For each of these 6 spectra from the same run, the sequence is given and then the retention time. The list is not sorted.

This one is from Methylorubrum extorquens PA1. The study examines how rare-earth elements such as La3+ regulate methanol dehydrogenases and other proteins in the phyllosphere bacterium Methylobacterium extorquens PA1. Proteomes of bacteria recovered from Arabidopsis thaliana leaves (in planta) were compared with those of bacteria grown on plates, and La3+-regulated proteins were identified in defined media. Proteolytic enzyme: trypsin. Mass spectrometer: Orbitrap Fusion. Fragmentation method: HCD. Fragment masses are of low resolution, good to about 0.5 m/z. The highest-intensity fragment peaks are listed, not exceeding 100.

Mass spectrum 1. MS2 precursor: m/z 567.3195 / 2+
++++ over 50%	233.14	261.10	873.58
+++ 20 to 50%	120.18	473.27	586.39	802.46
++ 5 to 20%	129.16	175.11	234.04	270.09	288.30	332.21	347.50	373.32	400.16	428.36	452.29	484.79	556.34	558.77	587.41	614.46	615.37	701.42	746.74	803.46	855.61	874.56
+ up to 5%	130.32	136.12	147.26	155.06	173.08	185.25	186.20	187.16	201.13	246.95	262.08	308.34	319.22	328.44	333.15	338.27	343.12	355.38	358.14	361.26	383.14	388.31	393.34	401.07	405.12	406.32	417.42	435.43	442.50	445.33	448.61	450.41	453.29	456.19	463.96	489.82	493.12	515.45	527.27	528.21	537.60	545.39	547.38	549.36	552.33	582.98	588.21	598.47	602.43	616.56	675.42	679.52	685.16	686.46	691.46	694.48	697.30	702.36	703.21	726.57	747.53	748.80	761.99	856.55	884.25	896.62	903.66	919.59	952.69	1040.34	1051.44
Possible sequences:
1) FLATDIGQIR (prob. 0.99)
Ions assigned: 175.11 -> y(1), 233.14 -> a(2), 261.10 -> b(2), 288.30 -> y(2), 332.21 -> b(3), 473.27 -> y(4), 484.79 -> y(9)-H2O²⁺, 586.39 -> y(5), 587.41 -> y(5)+i, 701.42 -> y(6), 702.36 -> y(6)+i, 802.46 -> y(7), 803.46 -> y(7)+i, 873.58 -> y(8), 874.56 -> y(8)+i
Recorded at 59.6 min

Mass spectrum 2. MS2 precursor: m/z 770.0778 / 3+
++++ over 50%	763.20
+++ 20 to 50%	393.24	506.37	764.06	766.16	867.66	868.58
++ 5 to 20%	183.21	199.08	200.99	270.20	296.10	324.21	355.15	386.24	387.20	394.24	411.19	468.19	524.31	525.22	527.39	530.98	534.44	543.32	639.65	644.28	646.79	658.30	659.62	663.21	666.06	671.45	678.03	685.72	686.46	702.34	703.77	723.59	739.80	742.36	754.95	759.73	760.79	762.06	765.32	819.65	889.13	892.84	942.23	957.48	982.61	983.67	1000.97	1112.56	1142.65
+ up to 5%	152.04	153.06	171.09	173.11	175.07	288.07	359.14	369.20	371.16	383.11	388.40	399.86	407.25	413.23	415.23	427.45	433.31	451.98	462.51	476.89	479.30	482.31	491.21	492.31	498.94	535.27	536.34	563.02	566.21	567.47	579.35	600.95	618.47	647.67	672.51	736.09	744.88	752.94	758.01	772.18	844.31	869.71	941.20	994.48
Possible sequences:
1) (pyro)-QVISIFLPGDLC(cam)DPHVFVLR (prob. 0.99)
Ions assigned: 183.21 -> a(2), 270.20 -> y(2)-H2O, 324.21 -> b(3), 393.24 -> b(4)-H2O, 411.19 -> b(4), 506.37 -> b(5)-H2O, 524.31 -> b(5), 534.44 -> y(4), 535.27 -> y(4)+i, 671.45 -> b(6), 672.51 -> b(6)+i, 685.72 -> y(11)²⁺, 763.20 -> y(13)²⁺, 819.65 -> y(14)²⁺, 867.66 -> y(7), 892.84 -> y(15)²⁺, 982.61 -> y(8), 983.67 -> y(8)+i, 1142.65 -> y(9)
Recorded at 109.7 min

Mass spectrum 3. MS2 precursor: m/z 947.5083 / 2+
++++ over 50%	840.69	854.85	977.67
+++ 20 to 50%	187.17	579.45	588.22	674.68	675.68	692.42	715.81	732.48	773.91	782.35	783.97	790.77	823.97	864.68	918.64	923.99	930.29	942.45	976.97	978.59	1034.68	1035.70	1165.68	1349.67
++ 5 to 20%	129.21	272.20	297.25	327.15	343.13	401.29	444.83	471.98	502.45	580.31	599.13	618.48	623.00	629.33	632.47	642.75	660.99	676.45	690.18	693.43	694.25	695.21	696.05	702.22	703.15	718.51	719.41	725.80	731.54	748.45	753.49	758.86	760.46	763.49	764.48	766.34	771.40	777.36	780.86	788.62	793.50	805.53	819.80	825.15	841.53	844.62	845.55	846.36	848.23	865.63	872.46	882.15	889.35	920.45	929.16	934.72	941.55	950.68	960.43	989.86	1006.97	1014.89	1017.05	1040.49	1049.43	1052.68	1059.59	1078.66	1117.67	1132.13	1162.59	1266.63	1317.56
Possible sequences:
1) RYSGDLATLGKGELFVPA (prob. 0.99)
Ions assigned: 129.21 -> a(1), 187.17 -> y(2), 579.45 -> b(5), 580.31 -> b(5)+i, 692.42 -> b(6), 732.48 -> y(7), 763.49 -> b(7), 854.85 -> b(16)²⁺, 864.68 -> b(8), 865.63 -> b(8)+i, 977.67 -> b(9), 978.59 -> b(9)+i, 1034.68 -> b(10), 1162.59 -> b(11)
Recorded at 68.5 min

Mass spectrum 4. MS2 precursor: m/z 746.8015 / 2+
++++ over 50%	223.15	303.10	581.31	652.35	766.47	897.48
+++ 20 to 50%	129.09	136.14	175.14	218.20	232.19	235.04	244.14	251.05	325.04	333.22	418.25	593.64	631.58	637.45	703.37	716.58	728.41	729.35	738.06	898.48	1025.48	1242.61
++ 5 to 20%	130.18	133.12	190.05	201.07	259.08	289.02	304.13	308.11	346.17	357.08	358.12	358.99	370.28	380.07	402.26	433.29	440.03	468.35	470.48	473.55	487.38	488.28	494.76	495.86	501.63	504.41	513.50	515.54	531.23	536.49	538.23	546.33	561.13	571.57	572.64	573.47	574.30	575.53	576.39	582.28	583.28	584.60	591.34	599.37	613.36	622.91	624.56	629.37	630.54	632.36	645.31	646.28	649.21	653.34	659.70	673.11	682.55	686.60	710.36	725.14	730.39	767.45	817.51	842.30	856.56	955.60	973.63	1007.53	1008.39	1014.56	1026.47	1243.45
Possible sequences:
1) SYGC(cam)QMNAYDAGR (prob. 0.99)
Ions assigned: 136.14 -> immonium Y, 175.14 -> y(1), 223.15 -> a(2), 232.19 -> y(2), 251.05 -> b(2), 303.10 -> y(3), 308.11 -> b(3), 418.25 -> y(4), 513.50 -> y(9)²⁺, 581.31 -> y(5), 582.28 -> y(5)+i, 652.35 -> y(6), 653.34 -> y(6)+i, 703.37 -> y(12)²⁺, 738.06 -> precursor-H2O²⁺, 766.47 -> y(7), 767.45 -> y(7)+i, 897.48 -> y(8), 898.48 -> y(8)+i, 1025.48 -> y(9), 1026.47 -> y(9)+i, 1242.61 -> y(11)
Recorded at 34.3 min

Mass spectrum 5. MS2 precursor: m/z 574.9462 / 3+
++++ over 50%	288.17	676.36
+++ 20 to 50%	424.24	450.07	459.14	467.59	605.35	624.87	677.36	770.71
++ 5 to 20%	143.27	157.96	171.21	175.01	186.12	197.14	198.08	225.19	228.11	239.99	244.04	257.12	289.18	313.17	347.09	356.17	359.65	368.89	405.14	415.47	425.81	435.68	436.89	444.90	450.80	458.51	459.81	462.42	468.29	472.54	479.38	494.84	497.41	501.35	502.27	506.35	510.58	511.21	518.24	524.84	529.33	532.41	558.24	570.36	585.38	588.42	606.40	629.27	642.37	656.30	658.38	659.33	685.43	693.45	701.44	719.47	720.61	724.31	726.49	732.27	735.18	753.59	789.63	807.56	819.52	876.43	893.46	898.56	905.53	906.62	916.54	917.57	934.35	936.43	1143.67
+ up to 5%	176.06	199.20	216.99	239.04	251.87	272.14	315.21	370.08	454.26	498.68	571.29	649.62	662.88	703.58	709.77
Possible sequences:
1) ELHHAMQSLASDDLR (prob. 0.99)
Ions assigned: 225.19 -> b(2)-H2O, 288.17 -> y(2), 415.47 -> b(7)-H2O²⁺, 424.24 -> b(7)²⁺, 459.14 -> b(8)-H2O²⁺ or b(8)-NH3²⁺, 467.59 -> b(8)²⁺, 501.35 -> y(4)-NH3, 518.24 -> y(4), 570.36 -> b(5)-H2O, 571.29 -> b(5)-H2O+i, 588.42 -> b(5), 605.35 -> y(5), 606.40 -> y(5)+i, 658.38 -> y(6)-H2O, 676.36 -> y(6), 677.36 -> y(6)+i, 701.44 -> b(6)-H2O, 719.47 -> b(6), 720.61 -> b(6)+i, 789.63 -> y(7), 876.43 -> y(8), 916.54 -> b(8)-H2O, 934.35 -> b(8)
Recorded at 35.1 min

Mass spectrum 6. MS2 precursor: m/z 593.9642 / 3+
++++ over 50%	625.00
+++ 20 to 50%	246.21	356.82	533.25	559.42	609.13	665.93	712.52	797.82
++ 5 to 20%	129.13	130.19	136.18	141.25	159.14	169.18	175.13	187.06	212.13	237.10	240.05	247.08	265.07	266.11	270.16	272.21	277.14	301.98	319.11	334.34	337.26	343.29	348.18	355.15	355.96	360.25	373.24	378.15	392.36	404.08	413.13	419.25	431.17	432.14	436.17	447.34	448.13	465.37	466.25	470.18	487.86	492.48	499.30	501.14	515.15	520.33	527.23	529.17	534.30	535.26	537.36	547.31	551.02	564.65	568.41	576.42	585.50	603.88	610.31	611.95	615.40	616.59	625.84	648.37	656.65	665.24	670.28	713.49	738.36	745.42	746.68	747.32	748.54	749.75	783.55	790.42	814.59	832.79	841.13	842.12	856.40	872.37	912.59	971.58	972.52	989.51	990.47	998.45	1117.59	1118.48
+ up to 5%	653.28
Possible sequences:
1) VSTYLVKDEPTDADAR (prob. 0.99)
Ions assigned: 136.18 -> immonium Y, 159.14 -> a(2), 169.18 -> b(2)-H2O, 175.13 -> y(1), 187.06 -> b(2), 246.21 -> y(2), 270.16 -> b(3)-H2O, 343.29 -> y(3)-H2O, 373.24 -> y(7)²⁺ or y(10)³⁺, 432.14 -> y(4), 547.31 -> y(5), 559.42 -> y(10)²⁺, 648.37 -> y(6), 665.24 -> y(12)²⁺, 745.42 -> y(7), 747.32 -> y(13)²⁺, 797.82 -> y(14)²⁺, 841.13 -> y(15)²⁺, 989.51 -> y(9), 1117.59 -> y(10), 1118.48 -> y(10)+i
Recorded at 36.2 min